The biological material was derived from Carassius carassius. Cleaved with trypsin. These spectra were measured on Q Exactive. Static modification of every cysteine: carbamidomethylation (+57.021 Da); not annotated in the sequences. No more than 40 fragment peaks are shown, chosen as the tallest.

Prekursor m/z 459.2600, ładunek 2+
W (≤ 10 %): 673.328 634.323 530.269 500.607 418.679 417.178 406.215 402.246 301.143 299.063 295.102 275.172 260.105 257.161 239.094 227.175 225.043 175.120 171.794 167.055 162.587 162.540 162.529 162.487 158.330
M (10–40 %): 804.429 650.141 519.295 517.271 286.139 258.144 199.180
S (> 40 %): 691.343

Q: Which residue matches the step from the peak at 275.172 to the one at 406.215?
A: The observed gap, 131.043, agrees with the residue mass of methionine (M), 131.040.

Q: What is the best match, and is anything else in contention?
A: LLGDLMQK
Match probability: 0.99

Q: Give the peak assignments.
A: 275.17 y2 | 406.22 y3 | 519.30 y4 | 634.32 y5 | 691.34 y6 | 804.43 y7 | 227.18 b2 | 257.16 y2-H2O | 258.14 y2-NH3 | 673.33 y6-H2O | 199.18 a2 | 260.11 internal MQ | 286.14 internal LGD | 417.18 internal GDLM

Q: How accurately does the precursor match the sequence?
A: The calculated m/z is 459.2599, so the error is +0.3 ppm.